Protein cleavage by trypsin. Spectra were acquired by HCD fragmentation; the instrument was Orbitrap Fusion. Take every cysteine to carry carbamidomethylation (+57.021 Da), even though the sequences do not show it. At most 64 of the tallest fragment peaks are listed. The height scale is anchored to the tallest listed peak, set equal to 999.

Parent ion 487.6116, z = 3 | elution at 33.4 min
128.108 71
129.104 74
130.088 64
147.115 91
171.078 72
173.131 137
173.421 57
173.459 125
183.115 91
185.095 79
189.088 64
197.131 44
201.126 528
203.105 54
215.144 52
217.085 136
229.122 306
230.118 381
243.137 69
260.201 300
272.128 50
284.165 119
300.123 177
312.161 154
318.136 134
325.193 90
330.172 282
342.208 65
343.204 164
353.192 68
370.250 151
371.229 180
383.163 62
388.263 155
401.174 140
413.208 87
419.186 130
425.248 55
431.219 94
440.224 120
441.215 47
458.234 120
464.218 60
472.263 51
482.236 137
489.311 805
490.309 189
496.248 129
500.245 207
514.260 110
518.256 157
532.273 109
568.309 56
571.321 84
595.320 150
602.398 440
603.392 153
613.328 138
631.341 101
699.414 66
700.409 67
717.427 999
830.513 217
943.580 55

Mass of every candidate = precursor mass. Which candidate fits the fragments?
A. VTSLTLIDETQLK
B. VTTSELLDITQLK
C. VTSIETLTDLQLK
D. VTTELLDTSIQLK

VTTSELLDITQLK, candidate B.

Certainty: 0.99
Peak annotations: y1-H2O at 129.104; y1-NH3 at 130.088; y1 at 147.115; internal TS-H2O at 171.078; a2 at 173.131; b2-H2O at 183.115; internal TT-H2O at 185.095; internal TS at 189.088; internal IT-H2O at 197.131; b2 at 201.126; internal TT at 203.105; internal IT at 215.144; internal SE at 217.085; internal LD at 229.122; internal TQ at 230.118; internal EL at 243.137; y2 at 260.201; b3-H2O at 284.165; internal TSE-H2O at 300.123; internal SEL-H2O at 312.161; internal TSE at 318.136; internal ITQ-H2O at 325.193; internal SEL at 330.172; internal LLD at 342.208; internal ITQ at 343.204; y3-H2O at 370.250; y3 at 388.263; internal TTSE at 419.186; internal TSEL at 431.219; internal DITQ at 458.234; y4 at 489.311; b5-H2O at 500.245; b5 at 518.256; y5 at 602.398; b6-H2O at 613.328; b6 at 631.341; y6-H2O at 699.414; y6 at 717.427; y7 at 830.513